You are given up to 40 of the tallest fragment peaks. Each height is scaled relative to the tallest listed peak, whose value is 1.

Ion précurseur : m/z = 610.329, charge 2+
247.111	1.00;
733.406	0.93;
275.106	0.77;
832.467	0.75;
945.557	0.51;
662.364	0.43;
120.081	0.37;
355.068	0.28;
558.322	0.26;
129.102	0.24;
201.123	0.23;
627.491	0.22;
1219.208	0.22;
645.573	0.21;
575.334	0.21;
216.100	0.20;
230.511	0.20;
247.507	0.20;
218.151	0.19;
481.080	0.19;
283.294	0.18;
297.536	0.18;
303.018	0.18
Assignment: C[+58.0055]ILVASPGFVR
Match confidence: secure, 99%
PTMs: carboxymethylation on C1
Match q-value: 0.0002
Species: Homo sapiens
Measured neutral mass: 1218.643 Da
Order not shown by the fragments: C1-I2, P7-R11
Matched peaks: 575.334 [y5] | 662.364 [y6] | 733.406 [y7] | 832.467 [y8] | 945.557 [y9] | 275.106 [b2] | 247.111 [a2] | 120.081 [immonium F]

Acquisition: This one is from Homo sapiens. The sample: material: immortalized podocytes, streptavidin pulldown. The proteins underwent trypsin digestion. What were the spectra measured on? Orbitrap Fusion.